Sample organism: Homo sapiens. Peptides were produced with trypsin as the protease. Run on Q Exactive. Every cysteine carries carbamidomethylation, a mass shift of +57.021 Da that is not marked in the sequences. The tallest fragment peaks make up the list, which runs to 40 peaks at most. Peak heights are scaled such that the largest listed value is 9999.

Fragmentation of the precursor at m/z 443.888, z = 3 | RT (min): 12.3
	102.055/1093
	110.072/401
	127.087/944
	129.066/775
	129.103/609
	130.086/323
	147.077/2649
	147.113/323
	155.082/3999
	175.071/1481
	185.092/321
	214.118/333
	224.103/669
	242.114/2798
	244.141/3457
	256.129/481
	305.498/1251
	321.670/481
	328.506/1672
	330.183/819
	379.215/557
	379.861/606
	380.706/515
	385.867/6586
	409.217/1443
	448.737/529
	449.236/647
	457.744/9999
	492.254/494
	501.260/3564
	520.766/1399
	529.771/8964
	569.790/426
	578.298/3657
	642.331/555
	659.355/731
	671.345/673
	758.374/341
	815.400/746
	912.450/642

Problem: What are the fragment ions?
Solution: 659.355 -> y6, 330.183 -> y6^2, 380.706 -> y7^2, 409.217 -> y8^2, 457.744 -> y9^2, 501.260 -> y10^2, 529.771 -> y11^2, 578.298 -> y12^2, 385.867 -> y12^3, 175.071 -> b2, 244.141 -> y2-H2O, 642.331 -> y6-NH3, 321.670 -> y6-NH3^2, 448.737 -> y9-H2O^2, 492.254 -> y10-H2O^2, 520.766 -> y11-H2O^2, 147.077 -> a2, 127.087 -> internal-PG-CO, 155.082 -> internal-PG, 185.092 -> internal-SP, 224.103 -> internal-SPG-H2O, 242.114 -> internal-SPG, 256.129 -> internal-PGT

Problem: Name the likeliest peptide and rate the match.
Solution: SSPGSPGTPGSRSR (confidence 99%)